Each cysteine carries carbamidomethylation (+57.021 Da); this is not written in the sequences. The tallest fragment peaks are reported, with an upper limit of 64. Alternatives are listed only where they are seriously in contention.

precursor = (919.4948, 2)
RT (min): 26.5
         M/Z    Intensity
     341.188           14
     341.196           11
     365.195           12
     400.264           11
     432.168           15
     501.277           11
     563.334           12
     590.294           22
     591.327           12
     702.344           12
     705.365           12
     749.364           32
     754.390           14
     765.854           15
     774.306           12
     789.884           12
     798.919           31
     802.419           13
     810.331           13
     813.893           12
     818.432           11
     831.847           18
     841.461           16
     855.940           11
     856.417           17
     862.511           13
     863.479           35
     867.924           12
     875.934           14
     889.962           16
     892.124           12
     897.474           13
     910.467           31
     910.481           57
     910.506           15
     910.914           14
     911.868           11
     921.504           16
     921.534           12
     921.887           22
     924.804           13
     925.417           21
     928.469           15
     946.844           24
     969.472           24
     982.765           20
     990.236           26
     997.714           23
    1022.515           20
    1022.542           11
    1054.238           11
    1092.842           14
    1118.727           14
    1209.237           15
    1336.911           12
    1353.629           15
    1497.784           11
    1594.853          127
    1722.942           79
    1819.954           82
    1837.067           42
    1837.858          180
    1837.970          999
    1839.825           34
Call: N[+0.9840]KPHLNIGTIGHVDHGK, tentative, 50% or anything else, tentative, 50%
Precursor neutral mass: 1836.975 Da
Fragment annotation: y3 = 341.196, y7 = 749.364, y15 = 1594.853, y16 = 1722.942, b3 = 341.188, b5 = 591.327, b6 = 705.365, b14 = 1497.784, a5 = 563.334, precursor-H2O 2+ = 910.481, precursor = 1837.970

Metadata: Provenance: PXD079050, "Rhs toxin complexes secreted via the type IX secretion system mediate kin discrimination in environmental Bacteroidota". The sample was obtained from Chryseobacterium nematophagum. Sample conditions: material: culture supernatant (secreted proteins); time: overnight culture; extract: TCA precipitation. The enzyme used for digestion was trypsin. Measurements were performed with timsTOF HT as the instrument.